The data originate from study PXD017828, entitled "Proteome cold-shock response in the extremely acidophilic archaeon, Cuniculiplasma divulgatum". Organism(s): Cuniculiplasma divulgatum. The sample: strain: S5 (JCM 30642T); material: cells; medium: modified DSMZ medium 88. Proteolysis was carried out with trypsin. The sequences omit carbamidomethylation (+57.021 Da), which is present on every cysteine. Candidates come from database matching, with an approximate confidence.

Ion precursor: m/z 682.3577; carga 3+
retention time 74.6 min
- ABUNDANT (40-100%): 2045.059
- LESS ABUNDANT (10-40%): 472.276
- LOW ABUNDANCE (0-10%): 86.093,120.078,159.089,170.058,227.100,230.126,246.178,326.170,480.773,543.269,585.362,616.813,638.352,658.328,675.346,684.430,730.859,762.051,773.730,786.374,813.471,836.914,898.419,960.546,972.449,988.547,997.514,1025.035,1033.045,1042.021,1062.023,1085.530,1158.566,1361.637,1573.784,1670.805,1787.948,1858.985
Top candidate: WADNLDKEIFEVIPEVK
Posterior probability: 0.99
Other candidates: -
Calculated monoisotopic mass: 2044.0517 Da
Error: -0.2 ppm
Cleavages seen: 9 of 16
From protein: 50S ribosomal protein L3 (CPM_1570, A0A1N5W1G5)
Residues: 102-118
Taxon: Cuniculiplasma divulgatum
Order taken from the database: D3-E8, P14-E15, V16-K17
What each peak is: 246.178 = y2 | 472.276 = y4 | 585.362 = y5 | 684.430 = y6 | 813.471 = y7 | 960.546 = y8 | 480.773 = y8²⁺ | 1787.948 = y15 | 1858.985 = y16 | 972.449 = b8 | 1085.530 = b9 | 543.269 = b9²⁺ | 1361.637 = b11 | 730.859 = b12²⁺ | 1573.784 = b13 | 230.126 = a2 | 2045.059 = parent | 326.170 = int(PEV) | 159.089 = Imm-W